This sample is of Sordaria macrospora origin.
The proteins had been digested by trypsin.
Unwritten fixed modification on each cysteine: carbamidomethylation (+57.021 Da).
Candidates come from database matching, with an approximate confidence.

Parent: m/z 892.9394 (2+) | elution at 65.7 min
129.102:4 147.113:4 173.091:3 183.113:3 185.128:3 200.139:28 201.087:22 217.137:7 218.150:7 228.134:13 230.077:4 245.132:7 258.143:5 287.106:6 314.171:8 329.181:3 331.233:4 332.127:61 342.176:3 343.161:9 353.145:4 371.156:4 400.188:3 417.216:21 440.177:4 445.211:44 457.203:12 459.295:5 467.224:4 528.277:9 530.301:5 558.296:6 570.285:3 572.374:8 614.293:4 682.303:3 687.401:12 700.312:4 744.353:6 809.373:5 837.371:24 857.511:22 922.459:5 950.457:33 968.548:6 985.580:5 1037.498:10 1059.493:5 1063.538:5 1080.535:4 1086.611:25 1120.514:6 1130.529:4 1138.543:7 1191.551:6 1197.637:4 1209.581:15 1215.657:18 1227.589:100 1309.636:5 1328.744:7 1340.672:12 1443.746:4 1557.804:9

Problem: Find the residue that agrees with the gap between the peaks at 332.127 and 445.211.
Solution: The separation is 113.084, consistent with leucine or isoleucine (L/I) at residue mass 113.084.

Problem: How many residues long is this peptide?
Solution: 17 residues in total.

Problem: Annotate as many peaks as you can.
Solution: {"a2": 173.091, "b2": 201.087, "int MI-CO": 217.137, "int MI": 245.132, "b3": 332.127, "int PASD": 371.156, "a4": 417.216, "b4": 445.211, "int ISEH": 467.224, "y5": 528.277, "a5": 530.301, "b5": 558.296, "y12 2+": 614.293, "y7": 744.353, "y10": 1059.493, "y11": 1130.529, "y12-H2O": 1209.581, "y12": 1227.589, "y13": 1340.672}

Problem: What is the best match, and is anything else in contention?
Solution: AEMIIPASDISEHISTA
Reliability: 99%

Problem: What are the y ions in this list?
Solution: y5, y7, y10, y11, y12 and y13.

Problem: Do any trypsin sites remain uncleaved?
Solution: No missed cleavages.